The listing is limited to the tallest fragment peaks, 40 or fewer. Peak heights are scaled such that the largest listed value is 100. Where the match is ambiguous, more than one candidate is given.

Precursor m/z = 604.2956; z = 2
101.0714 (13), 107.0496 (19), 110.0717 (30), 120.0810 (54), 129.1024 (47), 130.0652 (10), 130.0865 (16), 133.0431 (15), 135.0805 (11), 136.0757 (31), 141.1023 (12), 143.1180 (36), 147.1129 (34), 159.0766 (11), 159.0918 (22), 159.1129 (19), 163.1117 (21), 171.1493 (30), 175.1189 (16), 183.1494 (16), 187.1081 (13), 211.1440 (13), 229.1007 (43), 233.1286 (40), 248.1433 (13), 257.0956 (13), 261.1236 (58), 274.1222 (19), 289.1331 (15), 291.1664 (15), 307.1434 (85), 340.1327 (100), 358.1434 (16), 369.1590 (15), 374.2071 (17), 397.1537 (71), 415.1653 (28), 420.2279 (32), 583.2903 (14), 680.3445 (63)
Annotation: 147.1129 is y1 +K, 307.1434 is y2 +C[+57.0215], 420.2279 is y3 +I, 583.2903 is y4 +Y, 680.3445 is y5 +P, 257.0956 is b2 +C[+39.9949]L, 358.1434 is b3 +T, 415.1653 is b4 +G, 129.1024 is y1-H2O, 130.0865 is y1-NH3, 289.1331 is y2-H2O, 340.1327 is b3-H2O, 397.1537 is b4-H2O, 229.1007 is a2, 159.0766 is internal-TG, 183.1494 is internal-LP-CO, 211.1440 is internal-LP, 233.1286 is internal-PY-CO, 261.1236 is internal-PY, 274.1222 is internal-IC[+57.0215], 374.2071 is internal-LPY, 133.0431 is C(cam) immonium, 136.0757 is Y immonium
First choice: C[+39.9949]LTGLPYIC[+57.0215]K (moderate, 75%)

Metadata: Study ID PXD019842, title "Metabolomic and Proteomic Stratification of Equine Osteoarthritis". This sample is of Equus caballus origin. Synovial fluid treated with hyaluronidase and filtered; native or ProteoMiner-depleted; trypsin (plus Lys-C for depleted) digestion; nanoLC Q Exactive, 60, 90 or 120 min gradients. Sample details: material: synovial fluid; extract: native (no depletion). The digestion used trypsin. Source instrument: Q Exactive.